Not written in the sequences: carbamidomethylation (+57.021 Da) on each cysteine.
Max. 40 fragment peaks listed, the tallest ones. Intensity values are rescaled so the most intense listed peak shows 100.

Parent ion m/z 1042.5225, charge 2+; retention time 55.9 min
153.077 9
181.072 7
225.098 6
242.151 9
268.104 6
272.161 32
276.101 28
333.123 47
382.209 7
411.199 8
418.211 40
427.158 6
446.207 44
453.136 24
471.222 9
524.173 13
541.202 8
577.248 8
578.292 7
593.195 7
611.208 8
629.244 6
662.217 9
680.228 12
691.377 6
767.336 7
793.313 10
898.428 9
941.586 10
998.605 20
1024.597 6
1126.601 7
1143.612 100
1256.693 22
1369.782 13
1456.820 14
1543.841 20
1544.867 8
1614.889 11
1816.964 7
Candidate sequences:
#1 (+43.01)-HSSDASSLLPQNILSQTSR [near certain]
PTMs: carbamylation on the N-terminus; Elemental formula: C85H142N28O33; Intensity explained: 39%; Backbone bonds with an ion: 10 of 18; Species: Homo sapiens; Measured neutral mass: 2083.030 Da
Fragment ions: 578.292 [y5+], 691.377 [y6+], 1143.612 [y10+], 1256.693 [y11+], 1369.782 [y12+], 1456.820 [y13+], 1543.841 [y14+], 1614.889 [y15+], 1816.964 [y17+], 181.072 [b1+], 268.104 [b2+], 541.202 [b5+], 471.222 [b9++], 1126.601 [y10-NH3+], 153.077 [a1+]

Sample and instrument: The origin of the sample is Homo sapiens. Experimental condition: clinical group: histologically normal; time: adult; material: monocytes; extract: basic reversed-phase peptide fractionation; method: basic reversed-phase fractionation, LTQ Orbitrap Elite; fraction: 19. Protease: trypsin. Dissociation method: HCD.